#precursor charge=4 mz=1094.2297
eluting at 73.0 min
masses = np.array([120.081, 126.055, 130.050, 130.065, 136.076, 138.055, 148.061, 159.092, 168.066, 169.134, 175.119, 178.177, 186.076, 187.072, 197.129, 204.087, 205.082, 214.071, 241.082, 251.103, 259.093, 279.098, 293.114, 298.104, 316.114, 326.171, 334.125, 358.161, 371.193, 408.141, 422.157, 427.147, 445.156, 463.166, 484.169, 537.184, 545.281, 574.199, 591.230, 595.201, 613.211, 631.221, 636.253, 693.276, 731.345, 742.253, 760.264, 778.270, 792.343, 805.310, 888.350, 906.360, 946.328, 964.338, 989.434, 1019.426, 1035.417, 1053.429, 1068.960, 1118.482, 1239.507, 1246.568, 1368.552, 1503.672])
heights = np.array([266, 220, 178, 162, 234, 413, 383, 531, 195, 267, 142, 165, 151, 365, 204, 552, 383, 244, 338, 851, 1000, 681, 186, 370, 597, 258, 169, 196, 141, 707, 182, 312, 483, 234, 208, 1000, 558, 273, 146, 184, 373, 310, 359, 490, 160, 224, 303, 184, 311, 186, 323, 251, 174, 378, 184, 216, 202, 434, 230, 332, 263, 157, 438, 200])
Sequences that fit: {"HYC(+57.02)AC(+57.02)LTFWEPVESTQEVVC(+57.02)TDNATEKEEEADGGGQAR": "high, 90%"}
Modifications: carbamidomethylation on C3, carbamidomethylation on C5 and carbamidomethylation on C20 | Elemental formula: C182H273N51O69S3 | Matched intensity: 34% | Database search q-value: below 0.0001 | Species: Mus musculus | Observed mass: 4372.890 Da | Order not fixed by the main ion series: H1-L6, P11-V18, C20-E26, A31-D32, G33-A37
Marked peaks:
- Imm-F, 120.081
- Imm-Y, 136.076
- Imm-W, 159.092
- y1, 175.119
- int. EAD-H2O, 298.104
- int. EAD, 316.114
- int. EPV, 326.171
- int. EEAD, 445.156
- y6, 545.281
- y8, 731.345
- b6, 805.310
- b7-H2O, 888.350
- b7, 906.360
- y10, 989.434
- y19^2+, 1019.426
- b8-H2O, 1035.417
- b8, 1053.429
- y20^2+, 1068.960
- y11, 1118.482
- b9, 1239.507
- y12, 1246.568
- b10, 1368.552
- y28^2+, 1503.672

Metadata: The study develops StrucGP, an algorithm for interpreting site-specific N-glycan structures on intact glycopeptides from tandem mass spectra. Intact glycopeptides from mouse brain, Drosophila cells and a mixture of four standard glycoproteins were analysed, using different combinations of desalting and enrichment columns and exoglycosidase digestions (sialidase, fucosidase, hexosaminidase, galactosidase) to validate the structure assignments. Sample details: organism: Mus musculus; material: brain; treatment: untreated; extract: MAX glycopeptide enrichment. The proteins had been digested by trypsin. Instrument: Orbitrap Fusion Lumos, HCD.